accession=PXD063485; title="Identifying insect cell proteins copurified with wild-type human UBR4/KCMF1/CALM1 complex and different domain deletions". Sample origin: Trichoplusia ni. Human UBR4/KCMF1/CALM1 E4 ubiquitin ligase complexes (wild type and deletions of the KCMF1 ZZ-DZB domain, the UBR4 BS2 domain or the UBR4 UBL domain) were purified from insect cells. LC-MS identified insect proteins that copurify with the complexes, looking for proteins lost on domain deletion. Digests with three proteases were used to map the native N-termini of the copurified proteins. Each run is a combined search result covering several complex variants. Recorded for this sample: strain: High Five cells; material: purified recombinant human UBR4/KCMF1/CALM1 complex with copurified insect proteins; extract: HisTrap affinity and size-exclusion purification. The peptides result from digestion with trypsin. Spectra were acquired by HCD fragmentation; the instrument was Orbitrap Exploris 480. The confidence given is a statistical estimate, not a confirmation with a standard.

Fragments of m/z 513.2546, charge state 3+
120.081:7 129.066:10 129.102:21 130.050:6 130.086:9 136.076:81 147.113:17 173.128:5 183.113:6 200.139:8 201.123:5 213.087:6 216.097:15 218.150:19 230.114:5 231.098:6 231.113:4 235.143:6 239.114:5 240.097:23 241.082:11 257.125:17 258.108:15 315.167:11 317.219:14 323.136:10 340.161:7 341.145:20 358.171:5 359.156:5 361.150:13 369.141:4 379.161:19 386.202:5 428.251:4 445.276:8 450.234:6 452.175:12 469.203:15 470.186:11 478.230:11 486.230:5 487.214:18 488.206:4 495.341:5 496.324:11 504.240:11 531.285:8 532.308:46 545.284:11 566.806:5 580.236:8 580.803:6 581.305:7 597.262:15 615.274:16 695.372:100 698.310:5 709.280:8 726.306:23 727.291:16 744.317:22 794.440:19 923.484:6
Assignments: y1 +K (147.113); y2 +A (218.150); y3 +V (317.219); y4 +Q (445.276); y5 +S (532.308); y6 +Y (695.372); y7 +V (794.440); y8 +E (923.484); b2 +QQ (257.125); b3 +T (358.171); b4 +E (487.214); b5 +Q (615.274); b6 +E (744.317); y1-H2O (129.102); y1-NH3 (130.086); y2-H2O (200.139); y2-NH3 (201.123); y4-NH3 (428.251); b2-H2O (239.114); b2-NH3 (240.097); b3-H2O (340.161); b3-NH3 (341.145); b4-H2O (469.203); b4-NH3 (470.186); b5-H2O (597.262); b6-H2O (726.306); b6-NH3 (727.291); internal TE-H2O (213.087); internal SQ (216.097); internal QT (230.114); internal TE (231.098); internal EQ (258.108); internal SQV (315.167); internal QTE (359.156); internal YSQ-H2O (361.150); internal YSQ (379.161); internal SQVA (386.202); internal VYSQ (478.230); Y immonium (136.076)
Peptide call: QQTEQEVYSQVAK (99%)
PTMs: none
Chemical formula: C65H104N18O25
Monoisotopic mass: 1536.7420 Da
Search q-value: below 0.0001
Protein match: Paired amphipathic helix protein Sin3b (LOC113504319, A0A7E5WQC9)
Protein's organism: Trichoplusia ni
Neutral mass: 1536.742 Da